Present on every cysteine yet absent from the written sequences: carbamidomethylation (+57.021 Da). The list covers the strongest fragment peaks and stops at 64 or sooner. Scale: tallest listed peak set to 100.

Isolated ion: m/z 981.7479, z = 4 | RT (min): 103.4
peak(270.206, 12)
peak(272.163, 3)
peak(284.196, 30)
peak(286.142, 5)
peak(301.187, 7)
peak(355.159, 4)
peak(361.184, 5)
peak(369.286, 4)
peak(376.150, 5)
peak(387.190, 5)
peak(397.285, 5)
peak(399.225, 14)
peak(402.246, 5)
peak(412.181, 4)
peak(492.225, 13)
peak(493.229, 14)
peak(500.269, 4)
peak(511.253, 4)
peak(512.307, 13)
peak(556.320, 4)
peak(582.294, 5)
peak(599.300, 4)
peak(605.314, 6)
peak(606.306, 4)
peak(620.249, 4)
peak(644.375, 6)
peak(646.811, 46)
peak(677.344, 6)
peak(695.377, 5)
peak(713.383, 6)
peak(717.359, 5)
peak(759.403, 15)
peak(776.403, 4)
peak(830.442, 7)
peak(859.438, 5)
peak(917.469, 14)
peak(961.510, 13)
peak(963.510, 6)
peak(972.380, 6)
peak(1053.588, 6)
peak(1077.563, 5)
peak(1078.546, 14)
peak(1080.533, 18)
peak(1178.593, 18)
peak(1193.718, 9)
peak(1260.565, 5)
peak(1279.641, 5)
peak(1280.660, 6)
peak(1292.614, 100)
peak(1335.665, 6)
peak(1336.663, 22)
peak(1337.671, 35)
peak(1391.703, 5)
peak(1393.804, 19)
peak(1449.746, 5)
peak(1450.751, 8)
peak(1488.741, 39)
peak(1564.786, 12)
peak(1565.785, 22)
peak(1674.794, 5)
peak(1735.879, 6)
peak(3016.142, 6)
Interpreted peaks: 402.246: y4 | 644.375: y6 | 759.403: y7 | 830.442: y8 | 917.469: y9 | 1080.533: y10 | 1292.614: y12 | 646.811: y12++ | 1391.703: y13 | 1488.741: y14 | 1674.794: y16 | 272.163: b3 | 387.190: b4 | 713.383: b8 | 1053.588: b11 | 1393.804: b14 | 511.253: b6-H2O | 582.294: b7-H2O | 695.377: b8-H2O | 284.196: internal VIA | 286.142: internal VAD | 376.150: internal PDY | 412.181: internal PDAQ
Candidate sequences: {"TVADAAALLQVIARPDAQDATSADAPVPDYSADLEAGVR": "90%"}
Calculated monoisotopic mass: 3922.9549 Da
Mass error: +1.9 ppm
Share of listed intensity explained: 51%
Cleavages seen: 15 of 38
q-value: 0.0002
Protein match: Glutamyl-tRNA(Gln) amidotransferase subunit A (gatA, Q1DCA3)
Location: 219-257
Organism: Myxococcus xanthus
Measured neutral mass: 3922.962 Da

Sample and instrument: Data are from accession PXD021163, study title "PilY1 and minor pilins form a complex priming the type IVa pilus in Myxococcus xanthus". The sample analysed here came from Myxococcus xanthus DK 1622. Experimental condition: strain: DK1622 derivative. Peptides were produced with trypsin as the protease. Measured on Q Exactive.